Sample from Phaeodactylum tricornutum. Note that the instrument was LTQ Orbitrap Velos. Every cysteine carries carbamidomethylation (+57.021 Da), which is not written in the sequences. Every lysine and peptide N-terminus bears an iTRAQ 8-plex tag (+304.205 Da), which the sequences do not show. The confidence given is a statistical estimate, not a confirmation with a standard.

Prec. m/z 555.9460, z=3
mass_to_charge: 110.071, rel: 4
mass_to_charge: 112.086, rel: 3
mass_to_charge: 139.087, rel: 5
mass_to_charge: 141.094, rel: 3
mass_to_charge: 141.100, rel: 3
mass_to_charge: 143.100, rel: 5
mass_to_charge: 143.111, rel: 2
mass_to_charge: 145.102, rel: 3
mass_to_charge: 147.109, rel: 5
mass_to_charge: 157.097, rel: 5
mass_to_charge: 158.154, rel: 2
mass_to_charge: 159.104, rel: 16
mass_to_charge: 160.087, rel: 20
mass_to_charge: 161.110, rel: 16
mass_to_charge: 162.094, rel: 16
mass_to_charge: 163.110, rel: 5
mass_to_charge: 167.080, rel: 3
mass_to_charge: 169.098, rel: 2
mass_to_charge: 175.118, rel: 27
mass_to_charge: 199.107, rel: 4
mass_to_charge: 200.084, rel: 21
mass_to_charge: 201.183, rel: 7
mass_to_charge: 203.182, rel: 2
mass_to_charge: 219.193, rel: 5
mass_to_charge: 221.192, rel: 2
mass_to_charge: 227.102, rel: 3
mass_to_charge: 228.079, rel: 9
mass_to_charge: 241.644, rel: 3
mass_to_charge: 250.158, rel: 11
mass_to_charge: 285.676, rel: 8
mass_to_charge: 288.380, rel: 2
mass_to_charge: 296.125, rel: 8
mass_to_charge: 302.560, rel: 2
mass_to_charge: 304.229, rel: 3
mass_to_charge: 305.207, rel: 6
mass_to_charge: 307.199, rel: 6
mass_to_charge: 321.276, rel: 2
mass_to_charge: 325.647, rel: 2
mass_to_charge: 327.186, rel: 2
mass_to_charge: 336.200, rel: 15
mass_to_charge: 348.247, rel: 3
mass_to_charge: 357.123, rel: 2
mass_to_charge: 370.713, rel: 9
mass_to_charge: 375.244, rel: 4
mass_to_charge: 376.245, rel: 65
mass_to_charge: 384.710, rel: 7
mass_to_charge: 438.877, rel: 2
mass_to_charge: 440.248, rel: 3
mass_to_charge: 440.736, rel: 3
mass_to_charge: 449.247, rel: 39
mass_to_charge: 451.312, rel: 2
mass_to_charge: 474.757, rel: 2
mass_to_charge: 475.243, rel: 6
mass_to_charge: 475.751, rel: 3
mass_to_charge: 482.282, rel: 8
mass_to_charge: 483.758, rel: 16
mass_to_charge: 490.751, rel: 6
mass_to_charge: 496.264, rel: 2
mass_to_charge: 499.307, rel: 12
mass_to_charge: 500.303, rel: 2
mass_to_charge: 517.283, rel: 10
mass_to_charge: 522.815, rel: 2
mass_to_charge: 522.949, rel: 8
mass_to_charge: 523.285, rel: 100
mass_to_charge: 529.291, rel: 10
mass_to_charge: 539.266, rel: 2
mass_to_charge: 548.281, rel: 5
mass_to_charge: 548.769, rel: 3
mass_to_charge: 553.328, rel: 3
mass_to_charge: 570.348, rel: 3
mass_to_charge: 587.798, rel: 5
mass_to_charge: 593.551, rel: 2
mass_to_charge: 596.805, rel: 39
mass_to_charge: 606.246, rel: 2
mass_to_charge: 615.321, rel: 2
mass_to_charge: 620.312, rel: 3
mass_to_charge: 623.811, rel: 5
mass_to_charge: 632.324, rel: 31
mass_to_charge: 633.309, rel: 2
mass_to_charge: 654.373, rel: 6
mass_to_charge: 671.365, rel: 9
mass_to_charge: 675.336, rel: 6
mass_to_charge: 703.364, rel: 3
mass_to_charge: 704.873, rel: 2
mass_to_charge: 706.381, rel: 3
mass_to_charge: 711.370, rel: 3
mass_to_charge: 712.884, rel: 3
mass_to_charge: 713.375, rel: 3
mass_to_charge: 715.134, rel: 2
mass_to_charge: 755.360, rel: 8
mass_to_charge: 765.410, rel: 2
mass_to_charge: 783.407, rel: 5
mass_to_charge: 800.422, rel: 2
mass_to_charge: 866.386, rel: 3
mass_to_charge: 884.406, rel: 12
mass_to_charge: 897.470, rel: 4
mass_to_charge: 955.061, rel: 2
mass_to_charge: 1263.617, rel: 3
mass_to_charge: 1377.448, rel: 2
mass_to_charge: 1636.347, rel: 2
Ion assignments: y1 +R = 175.118; y4 +PAR = 499.307; y4^2+ = 250.158; y5 +A = 570.348; y5^2+ = 285.676; y6^2+ +T = 336.200; y7 +E = 800.422; y8^2+ +P = 449.247; b1 +A = 376.245; b5 = 866.386; y4-NH3 = 482.282; y4-NH3^2+ = 241.644; y6-NH3 = 654.373; y7-NH3 = 783.407; y8-H2O^2+ = 440.248; y8-NH3^2+ = 440.736; y9-H3PO4^2+ = 483.758; y10-H3PO4^2+ = 548.281; y11-H3PO4^2+ = 596.805; b4-H3PO4 = 671.365; a1 = 348.247; parent-H3PO4^3+ = 523.285; internal-AP-CO = 141.100; internal-AP = 169.098; internal-PE-CO = 199.107; internal-PE = 227.102; immonium R-NH3 = 112.086; intact tag = 305.207; y4 M+1 = 500.303
Likeliest peptide: APES[+79.9663]PETAPARR
Assignment confidence: 0.99
Mods: phosphorylation on S4; Chemical formula: C60[13C]7H113N21[15N]O25P; Calculated monoisotopic mass: 1664.8190 Da; Precursor error: -1.7 ppm; Matched intensity: 52%; Bonds covered: 7 of 11; Stretches of unproven order: P2-S4, P9-R11